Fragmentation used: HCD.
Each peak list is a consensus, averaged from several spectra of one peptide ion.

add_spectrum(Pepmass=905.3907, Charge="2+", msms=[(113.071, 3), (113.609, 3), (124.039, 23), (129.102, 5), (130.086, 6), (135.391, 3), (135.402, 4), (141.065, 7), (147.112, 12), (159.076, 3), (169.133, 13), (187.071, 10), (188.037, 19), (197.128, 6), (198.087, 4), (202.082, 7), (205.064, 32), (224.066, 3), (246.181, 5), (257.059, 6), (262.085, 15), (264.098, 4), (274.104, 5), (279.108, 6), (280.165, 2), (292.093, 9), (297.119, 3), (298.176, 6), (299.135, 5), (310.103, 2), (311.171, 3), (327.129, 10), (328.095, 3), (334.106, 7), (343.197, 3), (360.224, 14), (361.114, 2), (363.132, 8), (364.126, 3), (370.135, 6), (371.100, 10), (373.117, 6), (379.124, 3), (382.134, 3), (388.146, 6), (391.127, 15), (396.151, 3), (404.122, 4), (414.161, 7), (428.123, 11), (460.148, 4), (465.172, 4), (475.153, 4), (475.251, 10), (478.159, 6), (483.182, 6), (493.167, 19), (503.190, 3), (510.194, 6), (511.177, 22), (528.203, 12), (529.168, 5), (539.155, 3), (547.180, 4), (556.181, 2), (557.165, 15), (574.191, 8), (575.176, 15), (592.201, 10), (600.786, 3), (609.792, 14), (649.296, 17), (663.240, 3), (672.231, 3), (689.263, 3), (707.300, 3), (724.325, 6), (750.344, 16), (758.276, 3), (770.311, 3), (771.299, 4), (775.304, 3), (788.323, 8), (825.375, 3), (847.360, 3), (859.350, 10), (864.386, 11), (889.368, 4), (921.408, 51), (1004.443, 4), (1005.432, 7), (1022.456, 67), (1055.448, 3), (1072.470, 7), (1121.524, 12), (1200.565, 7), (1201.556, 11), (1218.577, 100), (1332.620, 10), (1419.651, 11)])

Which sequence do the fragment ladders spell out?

Precursor (2+) at m/z 905.3907: neutral mass 1808.767 Da.

Reading from the C-terminal end, the y series starts at water plus a proton (19.018):
y1 147.112: +128.094 = K
y2 246.181: +99.069 = V
y3 360.224: +114.043 = N
y4 475.251: +115.027 = D
y(n) 649.296: +174.045 = possibly A + C, or S + S (order not shown)
y(n) 750.344: +101.048 = T
y(n) 864.386: +114.042 = N
y(n) 921.408: +57.022 = G
y(n) 1022.456: +101.048 = T
y(n) 1121.524: +99.068 = V
y(n) 1218.577: +97.053 = P
y(n) 1332.620: +114.043 = N
y(n) 1419.651: +87.031 = S
From the final y ion to the whole peptide (MH+): 390.12 = a stretch that the mass alone does not identify

From a start of one proton (1.007), the b ions read from the N-terminal end:
b2 205.064: +204.057 = possibly C + T, or G + M(+15.99) (order not shown)
b3 262.085: +57.021 = G
b4 391.127: +129.042 = E
b5 478.159: +87.032 = S
b6 592.201: +114.042 = N
b8 788.323: +196.122 = possibly P + V (order not shown)
b9 889.368: +101.045 = T

From these steps alone: {204.057}GESNPVTGNT{174.045}DNVK.

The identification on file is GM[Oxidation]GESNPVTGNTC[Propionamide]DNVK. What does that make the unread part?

Gap 204.057 -> GM[Oxidation] (204.057)
Gap 174.045 -> C[Propionamide] (174.046)
Calculated mass 1808.767 Da; observed 1808.767 Da.

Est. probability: 0.99
Fragment annotation:
y_1-H2O	129.102
y_1-NH3	130.086
b_2-CH4SO	141.065
y_1	147.112
internal TG	159.076
internal PV-CO	169.133
internal GE	187.071
internal PV	197.128
b_3-CH4SO	198.087
internal SN	202.082
b_2	205.064
y_2	246.181
b_3	262.085
internal GES	274.104
internal PVT-H2O	280.165
internal PVT	298.176
internal SNP	299.135
internal NPV	311.171
b_4-CH4SO	327.129
internal M[Oxidation]GE	334.106
y_3-NH3	343.197
y_3	360.224
a_4	363.132
b_4-H2O	373.117
internal GESN	388.146
b_4	391.127
internal C[Propionamide]DN	404.122
b_5-CH4SO	414.161
b_5-H2O	460.148
y_4	475.251
b_5	478.159
internal C[Propionamide]DNV	503.190
b_6-CH4SO	528.203
b_6-H2O	574.191
b_6-NH3	575.176
b_6	592.201
y_11-H2O++	600.786
y_11++	609.792
y_5	649.296
b_7-NH3	672.231
b_8-CH4SO	724.325
y_6	750.344
b_8-H2O	770.311
b_8-NH3	771.299
b_8	788.323
b_9-CH4SO	825.375
y_7-NH3	847.360
y_7	864.386
b_9	889.368
y_8	921.408
y_9-H2O	1004.443
y_9-NH3	1005.432
y_9	1022.456
y_10	1121.524
y_11-H2O	1200.565
y_11-NH3	1201.556
y_11	1218.577
y_12	1332.620
y_13	1419.651